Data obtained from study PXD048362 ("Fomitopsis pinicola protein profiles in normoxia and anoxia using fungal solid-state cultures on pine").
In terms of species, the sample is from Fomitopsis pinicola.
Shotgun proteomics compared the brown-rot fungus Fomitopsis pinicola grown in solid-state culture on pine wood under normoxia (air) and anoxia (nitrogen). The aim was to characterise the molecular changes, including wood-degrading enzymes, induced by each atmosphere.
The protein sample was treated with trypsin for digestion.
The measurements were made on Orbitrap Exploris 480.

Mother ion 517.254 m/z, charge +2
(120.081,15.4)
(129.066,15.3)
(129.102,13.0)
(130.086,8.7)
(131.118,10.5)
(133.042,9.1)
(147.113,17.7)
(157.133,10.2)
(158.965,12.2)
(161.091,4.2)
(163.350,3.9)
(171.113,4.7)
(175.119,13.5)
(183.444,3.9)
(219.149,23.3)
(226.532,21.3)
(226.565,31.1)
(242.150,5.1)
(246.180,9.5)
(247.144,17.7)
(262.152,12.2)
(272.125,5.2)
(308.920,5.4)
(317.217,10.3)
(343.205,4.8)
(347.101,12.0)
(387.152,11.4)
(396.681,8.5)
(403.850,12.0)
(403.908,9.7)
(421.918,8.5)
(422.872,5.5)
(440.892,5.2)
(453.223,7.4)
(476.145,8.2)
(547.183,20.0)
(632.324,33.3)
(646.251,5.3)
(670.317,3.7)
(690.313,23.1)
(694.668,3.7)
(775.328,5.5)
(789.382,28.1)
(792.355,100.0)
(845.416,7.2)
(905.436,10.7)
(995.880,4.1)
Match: GAIC[+57.0215]DAEAVK 0.99
Mods: carbamidomethylation on C4
Chemical formula: C42H72N12O16S
Matched intensity: 47%
Bonds covered: 6 of 9
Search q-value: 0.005
Protein: Formate dehydrogenase (FOMPIDRAFT_1168917, S8F027)
Observed mass: 1032.493 Da
Fragment matches:
mz,ion
129.066,b(2)
129.102,y(1)-H2O
130.086,y(1)-NH3
133.042,imm(C(cam))
147.113,y(1)
242.150,b(3)
246.180,y(2)
272.125,int. AEA
317.217,y(3)
347.101,int. C[+57.0215]DA
387.152,int. DAEA
396.681,y(7)++
453.223,y(8)++
476.145,int. C[+57.0215]DAE
632.324,y(6)
775.328,y(7)-NH3
792.355,y(7)
905.436,y(8)